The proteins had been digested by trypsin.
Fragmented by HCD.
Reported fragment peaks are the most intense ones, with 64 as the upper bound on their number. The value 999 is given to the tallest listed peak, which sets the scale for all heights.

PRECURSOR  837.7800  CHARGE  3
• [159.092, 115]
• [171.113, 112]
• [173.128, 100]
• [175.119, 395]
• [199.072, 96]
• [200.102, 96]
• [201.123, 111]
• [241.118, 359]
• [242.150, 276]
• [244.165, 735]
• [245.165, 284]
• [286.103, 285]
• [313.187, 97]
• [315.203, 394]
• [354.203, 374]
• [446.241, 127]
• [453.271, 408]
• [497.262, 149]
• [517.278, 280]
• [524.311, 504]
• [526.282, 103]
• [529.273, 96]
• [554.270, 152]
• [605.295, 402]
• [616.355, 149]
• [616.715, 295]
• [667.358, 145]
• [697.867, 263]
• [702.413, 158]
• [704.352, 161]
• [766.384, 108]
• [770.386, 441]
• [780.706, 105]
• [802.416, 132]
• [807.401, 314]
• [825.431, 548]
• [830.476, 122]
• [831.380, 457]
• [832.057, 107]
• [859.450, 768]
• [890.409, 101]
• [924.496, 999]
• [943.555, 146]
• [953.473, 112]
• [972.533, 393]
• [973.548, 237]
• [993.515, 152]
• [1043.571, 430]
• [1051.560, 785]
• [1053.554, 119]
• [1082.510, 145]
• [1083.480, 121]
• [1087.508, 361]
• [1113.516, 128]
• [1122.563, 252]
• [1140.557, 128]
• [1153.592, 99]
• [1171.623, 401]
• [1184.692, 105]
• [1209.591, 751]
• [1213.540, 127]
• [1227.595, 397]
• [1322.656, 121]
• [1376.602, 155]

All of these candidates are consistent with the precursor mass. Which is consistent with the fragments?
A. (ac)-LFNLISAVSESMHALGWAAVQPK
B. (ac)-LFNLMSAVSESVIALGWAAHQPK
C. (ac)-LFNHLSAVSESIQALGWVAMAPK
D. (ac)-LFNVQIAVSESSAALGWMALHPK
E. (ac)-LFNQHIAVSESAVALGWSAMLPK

C
Matched ions (b and y): 1 for A, 1 for B, 17 for C, 1 for D and 1 for E.

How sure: 90%
Peak identities: 924.496 b8 | 859.450 y8 | 1209.591 b11-H2O | 244.165 y2 | 825.431 b7 | 770.386 b14^2 | 1043.571 y10 | 605.295 b11-H2O^2 | 1171.623 y11 | 1227.595 b11 | 315.203 y3 | 972.533 y9 | 807.401 b7-H2O | 517.278 y5 | 242.150 int IQ | 1122.563 b10-H2O | 993.515 b9-H2O | 554.270 b4 | 497.262 b9-H2O^2 | 616.355 y6 | 667.358 b5 | 802.416 y7 | 1140.557 b10 | 446.241 y4 | 1322.656 b12-H2O | 159.092 imm W | 171.113 int AV | 201.123 int LS | 173.128 int LS-CO | 313.187 int IQA | 200.102 int QA